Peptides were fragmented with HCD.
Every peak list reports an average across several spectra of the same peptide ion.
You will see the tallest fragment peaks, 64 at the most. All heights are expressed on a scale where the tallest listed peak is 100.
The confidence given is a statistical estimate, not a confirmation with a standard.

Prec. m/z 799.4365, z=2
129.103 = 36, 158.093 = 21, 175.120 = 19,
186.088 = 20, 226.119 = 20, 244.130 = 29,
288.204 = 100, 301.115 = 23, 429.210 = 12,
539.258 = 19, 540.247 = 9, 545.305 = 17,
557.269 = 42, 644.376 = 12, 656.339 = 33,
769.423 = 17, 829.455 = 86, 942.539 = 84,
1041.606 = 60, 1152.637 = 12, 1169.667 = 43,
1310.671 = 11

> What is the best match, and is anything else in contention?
{"[Carbamidomethyl]-GADKQVIGQVAADLR": "99%"}

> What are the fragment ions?
288.20 y2, 829.46 y8, 942.54 y9, 1041.61 y10, 1169.67 y11, 557.27 b5, 656.34 b6, 244.13 DK internal, 301.12 b3, 158.09 a2, 186.09 b2, 175.12 y1, 539.26 b5-18, 545.31 y5, 769.42 b7, 429.21 b4, 644.38 y6, 1152.64 y11-17, 1310.67 b13, 540.25 b5-17